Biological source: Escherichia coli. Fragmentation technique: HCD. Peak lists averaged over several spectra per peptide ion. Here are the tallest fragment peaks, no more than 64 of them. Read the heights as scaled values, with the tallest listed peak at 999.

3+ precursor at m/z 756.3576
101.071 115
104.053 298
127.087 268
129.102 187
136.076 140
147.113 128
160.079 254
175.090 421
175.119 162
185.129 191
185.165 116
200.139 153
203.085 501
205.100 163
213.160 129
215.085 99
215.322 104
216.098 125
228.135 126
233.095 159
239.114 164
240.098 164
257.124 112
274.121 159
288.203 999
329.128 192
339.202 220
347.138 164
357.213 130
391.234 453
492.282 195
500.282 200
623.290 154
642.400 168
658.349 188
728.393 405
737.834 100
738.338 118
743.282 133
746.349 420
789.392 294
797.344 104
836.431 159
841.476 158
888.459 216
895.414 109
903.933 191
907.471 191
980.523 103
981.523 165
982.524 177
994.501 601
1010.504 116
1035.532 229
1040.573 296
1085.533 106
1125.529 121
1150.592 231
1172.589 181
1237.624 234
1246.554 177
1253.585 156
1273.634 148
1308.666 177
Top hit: MTNLN(+0.98)YQQTHFVMSAPDIR
Conf.: 85%
Other possibilities: MTN(+0.98)LNYQQTHFVMSAPDIR - 10%
Too few site-determining ions to place the modification firmly.
Explained intensity: 30% | Cleavages seen: 11 of 18 | From protein: Probable GTP-binding protein EngB (engB, P0A6P7) | Order taken from the database: M1-T2, L4-Q8, S14-A15, P16-D17
Matched peaks, taking the likeliest candidate: 101.071 imm Q, 104.053 imm M, 136.076 imm Y, 175.119 y1, 205.100 a2, 215.085 b2-18, 233.095 b2, 288.203 y2, 329.128 b3-18, 347.138 b3, 500.282 y4, 658.349 y6, 789.392 y7, 888.459 y8, 895.414 y15-18(2+), 1035.532 y9, 1172.589 y10, 1273.634 y11